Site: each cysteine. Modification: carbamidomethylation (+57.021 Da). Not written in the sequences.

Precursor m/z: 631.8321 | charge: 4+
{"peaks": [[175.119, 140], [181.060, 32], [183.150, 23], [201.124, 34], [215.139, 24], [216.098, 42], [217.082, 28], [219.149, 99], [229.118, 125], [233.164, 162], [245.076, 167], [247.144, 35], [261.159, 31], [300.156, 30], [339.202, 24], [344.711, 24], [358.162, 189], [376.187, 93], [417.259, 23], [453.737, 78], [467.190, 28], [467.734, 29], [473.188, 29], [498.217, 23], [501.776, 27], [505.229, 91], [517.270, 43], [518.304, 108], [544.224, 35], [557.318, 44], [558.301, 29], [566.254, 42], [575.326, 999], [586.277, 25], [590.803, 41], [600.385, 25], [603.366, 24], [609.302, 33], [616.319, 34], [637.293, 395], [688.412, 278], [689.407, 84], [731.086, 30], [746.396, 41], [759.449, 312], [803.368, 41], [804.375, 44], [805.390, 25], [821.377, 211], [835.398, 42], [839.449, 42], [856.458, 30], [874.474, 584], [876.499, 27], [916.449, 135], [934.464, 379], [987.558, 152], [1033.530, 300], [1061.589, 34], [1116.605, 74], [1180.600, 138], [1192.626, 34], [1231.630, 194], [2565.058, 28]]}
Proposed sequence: VAEEHAPSIVFIDEIDAIGTK[GG]R [98%]
Modified residues: a diglycine remnant of ubiquitin on K21; Elemental formula: C111H178N30O37; Calculated mass: 2523.2969 Da; Matched intensity: 89%; Bonds covered: 17 of 21; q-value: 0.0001; Protein: 26S proteasome regulatory subunit 4 (Psmc1, P62192); Location: 273-294; Taxon: Mus musculus; Residues whose order the peaks leave open: V1-E3, E4-H5, P7-S8
Peak labels: {"175.119": "y1", "201.124": "int. SI", "217.082": "int. DE-CO", "219.149": "int. VF-CO", "229.118": "int. ID", "233.164": "int. FI-CO", "245.076": "int. DE", "247.144": "int. VF", "261.159": "int. FI", "300.156": "b3", "344.711": "y5²⁺", "358.162": "int. IDE", "376.187": "int. FID", "417.259": "y2", "467.190": "int. AEEH", "467.734": "b9²⁺", "473.188": "int. DEID", "505.229": "int. FIDE", "517.270": "b10²⁺", "518.304": "y3", "557.318": "y4-H2O", "558.301": "y4-NH3", "566.254": "b5", "575.326": "y4", "590.803": "b11²⁺", "609.302": "a6", "616.319": "y10²⁺", "637.293": "b6", "688.412": "y5", "746.396": "y12²⁺", "759.449": "y6", "803.368": "b8-H2O", "821.377": "b8", "856.458": "y7-H2O", "874.474": "y7", "916.449": "b9-H2O", "934.464": "b9", "987.558": "y8", "1033.530": "b10", "1116.605": "y9", "1180.600": "b11", "1231.630": "y10"}

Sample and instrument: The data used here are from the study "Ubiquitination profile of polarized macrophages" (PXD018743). Source species: Mus musculus. Recorded for this sample: material: macrophages; treatment: lipopolysaccharide; extract: K-ε-GG ubiquitin remnant peptide enrichment. Peptides were generated by digestion with trypsin. Instrument used: Q Exactive. Fragmentation used: HCD.